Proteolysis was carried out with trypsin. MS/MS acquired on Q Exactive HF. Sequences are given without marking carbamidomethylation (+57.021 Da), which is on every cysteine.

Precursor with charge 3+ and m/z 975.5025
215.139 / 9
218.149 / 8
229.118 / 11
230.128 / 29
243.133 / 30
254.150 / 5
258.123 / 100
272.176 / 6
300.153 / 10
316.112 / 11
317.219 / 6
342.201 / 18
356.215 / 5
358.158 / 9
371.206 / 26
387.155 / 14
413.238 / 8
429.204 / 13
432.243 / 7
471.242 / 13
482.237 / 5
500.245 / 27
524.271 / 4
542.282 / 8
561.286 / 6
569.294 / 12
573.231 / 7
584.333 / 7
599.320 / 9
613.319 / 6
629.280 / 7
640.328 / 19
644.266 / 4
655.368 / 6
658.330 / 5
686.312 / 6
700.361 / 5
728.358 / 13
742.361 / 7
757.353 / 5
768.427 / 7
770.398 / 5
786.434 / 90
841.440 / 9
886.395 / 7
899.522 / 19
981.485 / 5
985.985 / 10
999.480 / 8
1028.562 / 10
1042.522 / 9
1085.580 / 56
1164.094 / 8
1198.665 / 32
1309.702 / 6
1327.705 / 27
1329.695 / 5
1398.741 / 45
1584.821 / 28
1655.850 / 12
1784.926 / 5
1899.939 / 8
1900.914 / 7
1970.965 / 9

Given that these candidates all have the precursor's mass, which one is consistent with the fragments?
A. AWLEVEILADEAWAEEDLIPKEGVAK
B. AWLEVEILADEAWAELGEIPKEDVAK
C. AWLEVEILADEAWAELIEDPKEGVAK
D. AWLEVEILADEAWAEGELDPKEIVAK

Chosen: B (AWLEVEILADEAWAELGEIPKEDVAK).

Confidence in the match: 99%
Fragment matches:
215.139 → internal LE-CO
218.149 → y2
229.118 → internal EV
230.128 → a2
243.133 → internal LE
258.123 → b2
300.153 → internal LAD
316.112 → internal ADE
317.219 → y3
342.201 → internal LEV
356.215 → internal EIL
358.158 → internal EVE
371.206 → b3
413.238 → internal ILAD
432.243 → y4
471.242 → internal LEVE
482.237 → b4-H2O
500.245 → b4
561.286 → y5
569.294 → internal PKEDV
599.320 → b5
640.328 → internal PKEDVA
700.361 → a6
728.358 → b6
768.427 → y7-H2O
786.434 → y7
841.440 → b7
899.522 → y8
985.985 → y18^2
1028.562 → y9
1042.522 → y19^2
1085.580 → y10
1198.665 → y11
1309.702 → y12-H2O
1327.705 → y12
1398.741 → y13
1584.821 → y14
1655.850 → y15
1899.939 → y17
1970.965 → y18